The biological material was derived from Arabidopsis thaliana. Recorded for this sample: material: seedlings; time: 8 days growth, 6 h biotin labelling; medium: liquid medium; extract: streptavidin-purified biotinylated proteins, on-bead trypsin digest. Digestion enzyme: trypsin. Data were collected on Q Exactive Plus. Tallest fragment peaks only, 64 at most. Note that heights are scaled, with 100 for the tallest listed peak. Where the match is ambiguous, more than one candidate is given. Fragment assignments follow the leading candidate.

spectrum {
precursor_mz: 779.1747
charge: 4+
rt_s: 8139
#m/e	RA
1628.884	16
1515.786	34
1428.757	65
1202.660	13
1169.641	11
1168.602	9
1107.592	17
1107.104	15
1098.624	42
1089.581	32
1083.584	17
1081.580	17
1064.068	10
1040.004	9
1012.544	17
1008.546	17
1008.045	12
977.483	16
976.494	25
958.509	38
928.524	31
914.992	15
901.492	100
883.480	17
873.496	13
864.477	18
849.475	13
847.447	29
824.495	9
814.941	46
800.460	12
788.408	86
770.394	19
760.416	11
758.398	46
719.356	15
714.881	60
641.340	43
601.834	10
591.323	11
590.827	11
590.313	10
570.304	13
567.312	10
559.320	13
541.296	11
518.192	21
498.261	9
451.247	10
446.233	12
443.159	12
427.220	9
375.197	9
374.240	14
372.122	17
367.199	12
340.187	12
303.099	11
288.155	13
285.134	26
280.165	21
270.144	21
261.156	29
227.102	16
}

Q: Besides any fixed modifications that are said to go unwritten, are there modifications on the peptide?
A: The answer is no.

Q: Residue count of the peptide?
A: Number of residues: 29.

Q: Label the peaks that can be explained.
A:
901.49 b8
788.41 b7
1428.76 y13
714.88 y13(2+)
814.94 y15(2+)
758.40 y14(2+)
641.34 b6
958.51 y18(2+)
1515.79 y14
1089.58 y10
261.16 y3
847.45 y8
285.13 b2
976.49 y9
270.14 int. TVS-18
770.39 b7-18
864.48 y16(2+)
1081.58 b10-18
883.48 b8-18
1008.55 y19(2+) 13C
1628.88 y15
227.10 int. PE
914.99 y17(2+)
1107.10 y21(2+)
719.36 y7
374.24 y4
288.16 int. TVS
873.50 a8
570.30 b5
1202.66 y11
340.19 int. PEI
1008.05 y19(2+)
760.42 a7
590.83 b11-18(2+)
541.30 b10-18(2+)
601.83 y11(2+)
590.31 y6
451.25 b8(2+)
427.22 int. LSPE

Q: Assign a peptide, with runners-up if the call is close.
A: FHSVVAFLPTVSTVLSPEIIEKESEIGGK
P(correct): 99%